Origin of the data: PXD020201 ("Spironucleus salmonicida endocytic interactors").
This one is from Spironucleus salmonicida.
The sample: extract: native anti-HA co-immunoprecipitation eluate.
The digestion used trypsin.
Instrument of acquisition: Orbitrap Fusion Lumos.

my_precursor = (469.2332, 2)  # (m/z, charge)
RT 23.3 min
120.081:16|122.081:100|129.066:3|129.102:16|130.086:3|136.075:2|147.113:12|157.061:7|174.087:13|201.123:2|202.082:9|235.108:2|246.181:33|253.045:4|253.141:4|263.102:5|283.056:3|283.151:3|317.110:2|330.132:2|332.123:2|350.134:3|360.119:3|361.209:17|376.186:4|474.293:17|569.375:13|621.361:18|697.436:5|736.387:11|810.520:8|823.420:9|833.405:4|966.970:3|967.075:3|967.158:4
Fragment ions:
ion	m/z
y1	147.113
y2	246.181
y3	361.209
y4	474.293
y5	621.361
y6	736.387
y7	823.420
b2	202.082
b3	317.110
y1-H2O	129.102
y1-NH3	130.086
a2	174.087
internal-DF-CO	235.108
internal-DF	263.102
internal-SDF-H2O	332.123
internal-SDF	350.134
internal-DFI	376.186
F immonium	120.081
Hits:
#1 NSDFIDVK 0.99
Modified residues: none | Calculated mass: 936.4553 Da | Precursor mass error: -3.6 ppm | Explained intensity: 52% | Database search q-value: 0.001 | Protein match: Collagen alpha 1 chain (SS50377_16063, V6LIM5) | Location: 374-381 | Protein's organism: Spironucleus salmonicida | Order not shown by the fragments: none